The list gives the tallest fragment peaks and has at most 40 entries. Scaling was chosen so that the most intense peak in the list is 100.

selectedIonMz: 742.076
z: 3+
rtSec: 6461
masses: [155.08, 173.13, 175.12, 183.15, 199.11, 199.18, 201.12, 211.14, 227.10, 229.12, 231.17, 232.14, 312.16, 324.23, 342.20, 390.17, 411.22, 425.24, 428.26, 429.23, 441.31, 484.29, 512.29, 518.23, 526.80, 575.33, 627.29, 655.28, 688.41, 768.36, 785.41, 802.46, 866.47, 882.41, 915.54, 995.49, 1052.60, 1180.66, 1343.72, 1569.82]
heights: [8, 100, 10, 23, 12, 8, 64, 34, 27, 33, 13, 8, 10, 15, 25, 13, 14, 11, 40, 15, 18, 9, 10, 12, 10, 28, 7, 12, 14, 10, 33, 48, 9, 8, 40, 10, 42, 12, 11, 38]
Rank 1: TVIDLIPEYQHLNIFPVGR [99%]
Formula: C104H162N26O28
Matched intensity: 86%
Bond coverage: 13 of 18
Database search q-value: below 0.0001
Peaks accounted for: 173.13 a2, 175.12 y1, 183.15 IP-28 internal, 199.11 PE-28 internal, 201.12 b2, 211.14 IP internal, 227.10 PE internal, 229.12 ID internal, 232.14 y2, 324.23 LIP internal, 342.20 IDL internal, 390.17 PEY internal, 411.22 b4-18, 428.26 y4, 429.23 b4, 518.23 PEYQ internal, 526.80 y9(2+), 575.33 y5, 655.28 PEYQH internal, 688.41 y6, 768.36 PEYQHL internal, 785.41 y13(2+), 802.46 y7, 915.54 y8, 1052.60 y9, 1180.66 y10, 1343.72 y11, 1569.82 y13

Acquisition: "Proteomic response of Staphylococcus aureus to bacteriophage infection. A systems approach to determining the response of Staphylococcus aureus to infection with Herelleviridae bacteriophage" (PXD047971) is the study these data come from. The sample under study is from Staphylococcus aureus. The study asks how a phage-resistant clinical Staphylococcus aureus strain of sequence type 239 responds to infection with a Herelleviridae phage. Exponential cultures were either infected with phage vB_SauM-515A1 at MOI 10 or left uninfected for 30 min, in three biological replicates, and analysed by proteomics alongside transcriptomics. Sample details: strain: SA191REV (sequence type 239); material: cells; medium: LB. The proteins had been digested by trypsin. Note that the instrument was Q Exactive HF.